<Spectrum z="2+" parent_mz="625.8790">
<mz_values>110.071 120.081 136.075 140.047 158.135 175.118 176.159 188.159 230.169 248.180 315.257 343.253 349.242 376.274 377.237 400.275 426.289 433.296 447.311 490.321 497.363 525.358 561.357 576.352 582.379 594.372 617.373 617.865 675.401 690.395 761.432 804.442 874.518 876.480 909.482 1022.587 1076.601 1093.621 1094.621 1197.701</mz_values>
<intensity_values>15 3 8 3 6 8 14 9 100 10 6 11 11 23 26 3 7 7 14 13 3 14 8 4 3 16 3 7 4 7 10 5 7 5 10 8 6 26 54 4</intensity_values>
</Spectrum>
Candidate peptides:
#1 [TMT6plex]-FLANEAK[TMT6plex] (prob. 99%)
Chemical formula: C52[13C]8H97N11[15N]2O15; Monoisotopic mass: 1249.7436 Da; Explained intensity: 47%; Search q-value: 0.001; Protein match: 6-phosphogluconate dehydrogenase, decarboxylating (NEMVEDRAFT_v1g230495, A7SLT6); Precursor neutral mass: 1249.743 Da; Residues the ladder does not order: none
Interpreted peaks: immonium F (120.081), cleaved tag (230.169), a1 (349.242), y1 (376.274), b1 (377.237), y2 (447.311), b2 (490.321), b3 (561.357), y3 (576.352), b4 (675.401), y4 (690.395), y5 (761.432), b5 (804.442), y6 (874.518)

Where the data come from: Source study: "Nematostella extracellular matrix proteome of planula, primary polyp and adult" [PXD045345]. The sample originates from Nematostella vectensis. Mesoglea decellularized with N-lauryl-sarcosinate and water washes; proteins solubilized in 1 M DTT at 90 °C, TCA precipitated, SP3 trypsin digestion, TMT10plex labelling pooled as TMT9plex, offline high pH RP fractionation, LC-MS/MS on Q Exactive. Sample conditions: material: decellularized mesoglea (extracellular matrix). Peptides were produced with trypsin as the protease. What were the spectra measured on? Q Exactive.